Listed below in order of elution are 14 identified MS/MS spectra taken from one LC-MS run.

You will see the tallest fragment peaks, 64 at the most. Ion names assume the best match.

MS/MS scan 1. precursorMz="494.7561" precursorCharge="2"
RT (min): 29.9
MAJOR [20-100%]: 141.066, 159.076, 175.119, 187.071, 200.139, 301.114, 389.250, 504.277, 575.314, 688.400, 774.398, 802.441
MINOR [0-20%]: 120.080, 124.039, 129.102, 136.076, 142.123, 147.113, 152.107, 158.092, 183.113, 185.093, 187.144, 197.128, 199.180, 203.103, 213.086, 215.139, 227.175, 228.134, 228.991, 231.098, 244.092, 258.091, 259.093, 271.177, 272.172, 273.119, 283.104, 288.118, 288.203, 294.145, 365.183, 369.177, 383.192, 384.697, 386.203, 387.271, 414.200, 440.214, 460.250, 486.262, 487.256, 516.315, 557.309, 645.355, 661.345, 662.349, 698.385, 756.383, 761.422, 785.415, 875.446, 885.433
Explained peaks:
158.092 → y1-NH3
159.076 → a2
175.119 → y1
187.071 → b2
187.144 → TI-CO internal
197.128 → TI-H2O internal
200.139 → NL-CO internal
215.139 → TI internal
228.134 → NL internal
244.092 → EN internal
271.177 → y2-NH3
273.119 → a3
283.104 → b3-H2O
288.118 → ADT internal
288.203 → y2
301.114 → b3
386.203 → a4
389.250 → y3
414.200 → b4
486.262 → y4-H2O
487.256 → y4-NH3
504.277 → y4
557.309 → y5-H2O
575.314 → y5
688.400 → y6
785.415 → y7-NH3
802.441 → y7
Possible peptides:
1) GENLADTIR (confidence 0.99)
Elemental formula: C40H69N13O16; Backbone bonds with an ion: 7 of 8

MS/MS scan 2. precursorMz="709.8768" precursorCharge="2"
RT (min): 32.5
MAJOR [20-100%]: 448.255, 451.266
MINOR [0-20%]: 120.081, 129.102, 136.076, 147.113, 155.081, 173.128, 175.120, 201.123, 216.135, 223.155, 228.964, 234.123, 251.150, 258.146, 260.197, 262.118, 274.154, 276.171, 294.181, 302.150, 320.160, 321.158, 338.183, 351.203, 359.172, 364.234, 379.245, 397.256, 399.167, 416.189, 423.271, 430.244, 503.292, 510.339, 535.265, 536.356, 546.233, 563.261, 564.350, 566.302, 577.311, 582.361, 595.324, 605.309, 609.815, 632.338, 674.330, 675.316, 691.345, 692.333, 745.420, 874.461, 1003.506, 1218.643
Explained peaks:
173.128 → a2
175.120 → y1
201.123 → b2
503.292 → y4
566.302 → y9++
609.815 → y10++
632.338 → y5
674.330 → b6
745.420 → y6
874.461 → y7
1003.506 → y8
1218.643 → y10
Possible peptides:
1) SLSKEELEQLSR (confidence 0.90)
Elemental formula: C59H103N17O23; Backbone bonds with an ion: 8 of 11

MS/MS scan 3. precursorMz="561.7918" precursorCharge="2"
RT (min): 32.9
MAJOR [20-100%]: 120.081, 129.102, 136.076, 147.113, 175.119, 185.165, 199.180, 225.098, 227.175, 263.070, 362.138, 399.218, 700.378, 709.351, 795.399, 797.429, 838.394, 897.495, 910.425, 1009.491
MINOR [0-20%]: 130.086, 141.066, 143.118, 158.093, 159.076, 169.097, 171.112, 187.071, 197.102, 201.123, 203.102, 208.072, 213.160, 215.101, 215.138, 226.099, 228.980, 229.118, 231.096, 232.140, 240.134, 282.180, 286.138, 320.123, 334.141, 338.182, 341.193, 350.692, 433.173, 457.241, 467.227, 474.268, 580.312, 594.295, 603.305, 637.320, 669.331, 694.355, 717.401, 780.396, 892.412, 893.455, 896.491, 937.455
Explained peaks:
136.076 → Imm-Y
158.093 → y1-NH3
175.119 → y1
185.165 → a2
213.160 → b2
457.241 → y4-NH3
474.268 → y4
694.355 → y6
795.399 → y7
892.412 → y8-H2O
910.425 → y8
1009.491 → y9
Possible peptides:
1) IVDTGYGIER (confidence 0.99)
Elemental formula: C49H79N13O17; Backbone bonds with an ion: 6 of 9
Probable co-eluting peptide: ADVEEIEYR, charge 2, m/z 562.27; its peaks: b2 187.071, b3 286.138, y2 338.182, y3 467.227, y4 580.312, y5 709.351, y6 838.394

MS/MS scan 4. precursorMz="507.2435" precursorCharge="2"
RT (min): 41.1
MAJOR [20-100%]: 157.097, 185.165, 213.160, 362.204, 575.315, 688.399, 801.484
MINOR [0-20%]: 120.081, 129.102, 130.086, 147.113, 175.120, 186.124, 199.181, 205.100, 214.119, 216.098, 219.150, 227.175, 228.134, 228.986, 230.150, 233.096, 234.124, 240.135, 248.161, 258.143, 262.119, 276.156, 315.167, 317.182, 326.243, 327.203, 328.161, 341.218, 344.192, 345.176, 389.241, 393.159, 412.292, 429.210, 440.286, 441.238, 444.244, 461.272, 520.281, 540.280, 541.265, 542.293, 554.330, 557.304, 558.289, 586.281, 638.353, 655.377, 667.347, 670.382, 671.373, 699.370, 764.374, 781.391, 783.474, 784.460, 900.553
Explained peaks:
120.081 → Imm-F
129.102 → y1-H2O
130.086 → y1-NH3
147.113 → y1
205.100 → a2
233.096 → b2
258.143 → y2-H2O
276.156 → y2
389.241 → y3
520.281 → y4
667.347 → y5
781.391 → y6
Possible peptides:
1) TMNFMIEK (confidence 0.90)
Elemental formula: C44H72N10O13S2; Backbone bonds with an ion: 6 of 7

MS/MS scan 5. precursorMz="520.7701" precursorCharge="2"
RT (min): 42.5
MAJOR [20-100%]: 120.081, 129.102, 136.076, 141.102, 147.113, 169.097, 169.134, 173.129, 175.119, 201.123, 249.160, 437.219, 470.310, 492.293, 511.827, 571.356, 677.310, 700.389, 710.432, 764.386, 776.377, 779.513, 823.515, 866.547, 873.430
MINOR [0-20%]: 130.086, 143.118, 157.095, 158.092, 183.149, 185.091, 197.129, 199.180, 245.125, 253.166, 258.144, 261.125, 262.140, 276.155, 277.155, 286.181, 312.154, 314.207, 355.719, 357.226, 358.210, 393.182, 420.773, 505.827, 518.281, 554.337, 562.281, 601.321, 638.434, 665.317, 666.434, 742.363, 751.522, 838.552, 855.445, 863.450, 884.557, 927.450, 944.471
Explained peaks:
129.102 → y1-H2O
130.086 → y1-NH3
136.076 → Imm-Y
147.113 → y1
249.160 → a2
258.144 → y2-H2O
276.155 → y2
277.155 → b2
358.210 → b3-H2O
518.281 → y4
601.321 → y5-CH4SO
665.317 → y5
700.389 → y6-CH4SO
764.386 → y6
863.450 → y7-CH4SO
927.450 → y7
Possible peptides:
1) LYVM[+15.9949]LEEK (confidence 0.99)
Elemental formula: C47H77N9O15S; Backbone bonds with an ion: 6 of 7

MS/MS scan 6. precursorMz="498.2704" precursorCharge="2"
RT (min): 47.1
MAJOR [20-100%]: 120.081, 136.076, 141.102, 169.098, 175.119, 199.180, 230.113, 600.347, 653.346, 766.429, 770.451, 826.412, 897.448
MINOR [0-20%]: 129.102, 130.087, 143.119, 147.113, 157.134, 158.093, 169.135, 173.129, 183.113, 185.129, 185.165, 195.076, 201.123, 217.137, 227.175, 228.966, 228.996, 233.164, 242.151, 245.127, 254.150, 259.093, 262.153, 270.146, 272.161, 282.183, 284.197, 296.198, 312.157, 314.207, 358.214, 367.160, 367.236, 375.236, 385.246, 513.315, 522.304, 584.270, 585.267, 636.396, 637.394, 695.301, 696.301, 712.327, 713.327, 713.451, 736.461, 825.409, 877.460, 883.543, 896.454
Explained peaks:
120.081 → Imm-F
158.093 → y1-NH3
175.119 → y1
230.113 → b2
245.127 → y2-NH3
262.153 → y2
375.236 → y3
522.304 → y4
653.346 → y5
766.429 → y6
877.460 → y7-NH3
Possible peptides:
1) TQIMFLSR (confidence 0.99)
Elemental formula: C44H74N12O12S; Backbone bonds with an ion: 6 of 7

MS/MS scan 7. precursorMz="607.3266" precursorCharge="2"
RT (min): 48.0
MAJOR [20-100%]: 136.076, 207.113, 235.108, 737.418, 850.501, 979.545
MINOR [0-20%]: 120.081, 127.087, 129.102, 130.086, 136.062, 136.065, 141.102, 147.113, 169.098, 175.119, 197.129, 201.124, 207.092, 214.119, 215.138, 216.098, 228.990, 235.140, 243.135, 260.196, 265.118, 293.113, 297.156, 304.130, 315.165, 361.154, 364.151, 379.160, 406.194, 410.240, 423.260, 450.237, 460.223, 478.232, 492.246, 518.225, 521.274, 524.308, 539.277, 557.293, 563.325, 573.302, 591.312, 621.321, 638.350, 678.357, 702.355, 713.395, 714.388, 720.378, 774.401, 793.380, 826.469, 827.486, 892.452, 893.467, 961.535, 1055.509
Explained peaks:
129.102 → y1-H2O
130.086 → y1-NH3
136.076 → Imm-Y
147.113 → y1
207.113 → a2
214.119 → VN internal
215.138 → EI-CO internal
216.098 → NT internal
235.108 → b2
243.135 → EI internal
260.196 → y2
265.118 → TY internal
293.113 → YE internal
297.156 → VNT-H2O internal
315.165 → VNT internal
364.151 → b3
379.160 → NTY internal
406.194 → YEI internal
423.260 → y3
478.232 → VNTY internal
492.246 → NTYL internal
524.308 → y4
621.321 → y5-NH3
638.350 → y5
737.418 → y6
850.501 → y7
961.535 → y8-H2O
979.545 → y8
Possible peptides:
1) AYEIVNTYLK (confidence 0.99)
Elemental formula: C57H88N12O17; Backbone bonds with an ion: 8 of 9

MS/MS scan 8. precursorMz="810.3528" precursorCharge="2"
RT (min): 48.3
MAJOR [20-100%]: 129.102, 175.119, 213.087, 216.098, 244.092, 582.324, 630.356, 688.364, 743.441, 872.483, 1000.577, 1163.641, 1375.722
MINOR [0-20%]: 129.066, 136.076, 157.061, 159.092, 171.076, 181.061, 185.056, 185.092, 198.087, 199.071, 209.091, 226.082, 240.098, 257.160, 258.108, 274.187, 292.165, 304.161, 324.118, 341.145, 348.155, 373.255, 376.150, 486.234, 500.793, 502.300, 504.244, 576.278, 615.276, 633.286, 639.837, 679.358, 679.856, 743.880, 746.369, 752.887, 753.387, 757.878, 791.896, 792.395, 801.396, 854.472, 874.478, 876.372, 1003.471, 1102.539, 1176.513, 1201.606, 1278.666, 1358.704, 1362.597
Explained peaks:
129.102 → y1-H2O
159.092 → Imm-W
240.098 → b2-H2O
258.108 → b2
576.278 → y4
1176.513 → y9
1362.597 → y10
Possible peptides:
1) EQWDEQDINWEK (confidence 0.90)
Elemental formula: C71H98N18O26; Backbone bonds with an ion: 3 of 11

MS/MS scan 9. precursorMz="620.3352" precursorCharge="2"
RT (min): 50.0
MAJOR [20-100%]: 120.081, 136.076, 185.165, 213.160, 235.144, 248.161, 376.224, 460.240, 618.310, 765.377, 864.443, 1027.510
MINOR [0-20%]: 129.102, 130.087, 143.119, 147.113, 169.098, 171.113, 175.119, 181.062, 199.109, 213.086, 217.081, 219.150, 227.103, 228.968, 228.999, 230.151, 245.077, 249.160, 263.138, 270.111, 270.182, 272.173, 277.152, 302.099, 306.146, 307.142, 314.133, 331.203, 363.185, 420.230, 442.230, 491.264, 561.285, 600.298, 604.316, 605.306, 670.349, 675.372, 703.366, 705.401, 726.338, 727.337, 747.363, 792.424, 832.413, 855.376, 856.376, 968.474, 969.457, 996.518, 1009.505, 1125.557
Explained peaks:
120.081 → Imm-F
129.102 → y1-H2O
130.087 → y1-NH3
136.076 → Imm-Y
147.113 → y1
171.113 → TP-CO internal
185.165 → a2
199.109 → TP internal
213.086 → PD internal
213.160 → b2
217.081 → DT internal
230.151 → y2-H2O
235.144 → YV-CO internal
248.161 → y2
249.160 → LY-CO internal
263.138 → YV internal
277.152 → LY internal
306.146 → FGT internal
314.133 → TPD internal
363.185 → y3
376.224 → b3
442.230 → y4-H2O
460.240 → y4
561.285 → y5
600.298 → y6-H2O
618.310 → y6
747.363 → y7-H2O
765.377 → y7
864.443 → y8
1009.505 → y9-H2O
1027.510 → y9
Possible peptides:
1) VLYVFGTPDTK (confidence 0.99)
Elemental formula: C59H90N12O17; Backbone bonds with an ion: 9 of 10

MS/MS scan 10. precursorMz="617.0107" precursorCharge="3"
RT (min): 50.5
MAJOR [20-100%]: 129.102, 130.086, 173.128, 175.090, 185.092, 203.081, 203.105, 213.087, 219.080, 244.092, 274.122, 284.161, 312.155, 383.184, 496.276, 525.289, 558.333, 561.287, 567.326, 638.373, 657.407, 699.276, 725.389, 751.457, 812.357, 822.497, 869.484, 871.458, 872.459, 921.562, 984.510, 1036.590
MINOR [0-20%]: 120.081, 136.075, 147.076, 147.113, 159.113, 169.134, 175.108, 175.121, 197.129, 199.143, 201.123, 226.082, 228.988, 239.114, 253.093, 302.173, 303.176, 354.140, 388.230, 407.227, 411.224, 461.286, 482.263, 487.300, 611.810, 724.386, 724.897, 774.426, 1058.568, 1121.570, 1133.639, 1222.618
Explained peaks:
175.108 → a2
175.121 → y1
185.092 → b2-H2O
203.105 → b2
284.161 → b3-H2O
302.173 → b3
303.176 → y3
312.155 → PDV internal
354.140 → THD internal
487.300 → y5
558.333 → y6
561.287 → y11++
611.810 → y12++
657.407 → y7
724.897 → y14++
774.426 → y15++
869.484 → y9
984.510 → y10
1121.570 → y11
1222.618 → y12
Possible peptides:
1) TTVVIITHDPDVAAIAGR (confidence 0.99)
Elemental formula: C81H137N23O26; Backbone bonds with an ion: 12 of 17

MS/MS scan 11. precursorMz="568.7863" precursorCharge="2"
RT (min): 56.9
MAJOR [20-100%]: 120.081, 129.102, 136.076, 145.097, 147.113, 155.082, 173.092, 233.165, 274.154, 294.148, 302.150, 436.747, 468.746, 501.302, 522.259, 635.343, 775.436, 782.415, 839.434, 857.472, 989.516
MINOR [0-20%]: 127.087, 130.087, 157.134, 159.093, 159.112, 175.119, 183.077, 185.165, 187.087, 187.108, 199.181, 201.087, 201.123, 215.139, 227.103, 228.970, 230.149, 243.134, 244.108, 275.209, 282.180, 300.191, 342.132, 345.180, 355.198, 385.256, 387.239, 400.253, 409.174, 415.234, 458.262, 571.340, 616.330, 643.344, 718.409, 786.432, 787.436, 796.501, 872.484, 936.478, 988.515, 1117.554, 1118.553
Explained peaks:
120.081 → Imm-F
129.102 → y1-H2O
130.087 → y1-NH3
147.113 → y1
173.092 → a2
183.077 → b2-H2O
201.087 → b2
230.149 → y2-CH4SO
294.148 → y2
302.150 → PGF internal
409.174 → y3
415.234 → PGFL internal
436.747 → y8-CH4SO++
458.262 → y4-CH4SO
468.746 → y8++
522.259 → y4
571.340 → y5-CH4SO
635.343 → y5
643.344 → PGFLLD internal
718.409 → y6-CH4SO
775.436 → y7-CH4SO
782.415 → y6
839.434 → y7
872.484 → y8-CH4SO
936.478 → y8
989.516 → y9-H2O
Possible peptides:
1) EAPGFLLDM[+15.9949]K (confidence 0.99)
Elemental formula: C51H81N11O16S; Backbone bonds with an ion: 8 of 9

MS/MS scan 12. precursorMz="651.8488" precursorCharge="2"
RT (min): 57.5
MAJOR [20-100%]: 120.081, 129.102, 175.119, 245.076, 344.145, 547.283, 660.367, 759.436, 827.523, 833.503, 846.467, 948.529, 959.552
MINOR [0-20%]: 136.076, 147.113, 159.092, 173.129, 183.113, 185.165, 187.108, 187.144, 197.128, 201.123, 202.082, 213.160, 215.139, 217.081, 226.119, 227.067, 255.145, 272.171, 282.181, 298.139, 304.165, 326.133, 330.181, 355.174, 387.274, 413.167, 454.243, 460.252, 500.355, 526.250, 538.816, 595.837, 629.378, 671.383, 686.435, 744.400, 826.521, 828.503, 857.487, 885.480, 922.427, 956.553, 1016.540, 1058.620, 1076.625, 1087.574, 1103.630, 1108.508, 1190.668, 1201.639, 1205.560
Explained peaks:
173.129 → LS-CO internal
175.119 → y1
183.113 → LS-H2O internal
185.165 → VL-CO internal
187.108 → SV internal
201.123 → LS internal
213.160 → VL internal
217.081 → a2
227.067 → b2-H2O
245.076 → b2
255.145 → y2-NH3
272.171 → y2
326.133 → b3-H2O
344.145 → b3
460.252 → y4
526.250 → b5-H2O
547.283 → y5
660.367 → y6
759.436 → y7
846.467 → y8
959.552 → y9
1058.620 → y10
Possible peptides:
1) EDVLSVLSSTPR (confidence 0.99)
Elemental formula: C55H95N15O21; Backbone bonds with an ion: 9 of 11

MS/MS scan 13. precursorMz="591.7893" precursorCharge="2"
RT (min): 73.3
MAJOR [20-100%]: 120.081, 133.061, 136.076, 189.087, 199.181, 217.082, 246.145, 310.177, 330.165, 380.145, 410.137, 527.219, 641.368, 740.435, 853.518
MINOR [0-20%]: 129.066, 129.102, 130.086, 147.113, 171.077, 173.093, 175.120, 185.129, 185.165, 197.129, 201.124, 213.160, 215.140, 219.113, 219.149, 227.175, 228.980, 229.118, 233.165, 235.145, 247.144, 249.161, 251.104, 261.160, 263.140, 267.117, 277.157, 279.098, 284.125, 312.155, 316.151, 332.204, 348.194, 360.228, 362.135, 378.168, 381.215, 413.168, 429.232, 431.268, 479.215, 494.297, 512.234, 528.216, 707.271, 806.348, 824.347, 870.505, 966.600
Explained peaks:
133.061 → y1
136.076 → Imm-Y
229.118 → y2-NH3
246.145 → y2
267.117 → a2
316.151 → IDS internal
410.137 → b3
707.271 → b6-H2O
806.348 → b7-H2O
824.347 → b7
Possible peptides:
1) YMDIDSVIIN (confidence 0.90)
Elemental formula: C52H83N11O18S; Backbone bonds with an ion: 4 of 9
Probable co-eluting peptide: TDILVFLAYK, charge 2, m/z 591.84; its peaks: y1 147.113, b2 217.082, y2 310.177, b3 330.165, y3 381.215, y4 494.297, y5 641.368, y6 740.435, y7 853.518, y8 966.600

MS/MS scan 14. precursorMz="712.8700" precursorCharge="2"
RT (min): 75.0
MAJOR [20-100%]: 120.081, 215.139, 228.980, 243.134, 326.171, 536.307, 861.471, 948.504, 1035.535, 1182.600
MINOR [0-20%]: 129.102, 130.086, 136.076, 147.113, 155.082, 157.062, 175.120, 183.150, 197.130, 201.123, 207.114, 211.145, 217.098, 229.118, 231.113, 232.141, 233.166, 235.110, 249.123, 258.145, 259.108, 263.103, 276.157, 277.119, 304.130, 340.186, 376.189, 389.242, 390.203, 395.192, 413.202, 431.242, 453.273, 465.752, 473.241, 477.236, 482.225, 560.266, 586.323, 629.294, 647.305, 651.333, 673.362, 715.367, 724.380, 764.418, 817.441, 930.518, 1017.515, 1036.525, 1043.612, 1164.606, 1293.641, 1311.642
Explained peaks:
120.081 → Imm-F
129.102 → y1-H2O
130.086 → y1-NH3
147.113 → y1
183.150 → PL-CO internal
201.123 → LD-CO internal
207.114 → FS-CO internal
211.145 → PL internal
215.139 → a2
217.098 → FS-H2O internal
229.118 → LD internal
235.110 → FS internal
243.134 → b2
249.123 → EF-CO internal
258.145 → y2-H2O
259.108 → EF-H2O internal
263.103 → DF internal
276.157 → y2
277.119 → EF internal
326.171 → PLD internal
376.189 → LDF internal
389.242 → y3
390.203 → b3
413.202 → SPLD internal
431.242 → y7++
465.752 → y8-H2O++
473.241 → PLDF internal
477.236 → b4
536.307 → y4
586.323 → PLDFL internal
651.333 → y5
715.367 → PLDFLE internal
764.418 → y6
861.471 → y7
948.504 → y8
1017.515 → y9-H2O
1035.535 → y9
1164.606 → y10-H2O
1182.600 → y10
1293.641 → y11-H2O
1311.642 → y11
Possible peptides:
1) IEFSSPLDFLEK (confidence 0.99)
Elemental formula: C67H101N13O21; Backbone bonds with an ion: 11 of 11

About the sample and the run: Sample conditions: organism: Metallosphaera javensis; material: whole cells; treatment: none (host monoculture). Digestion enzyme: trypsin. Run on Orbitrap Exploris 480, fragmented with HCD.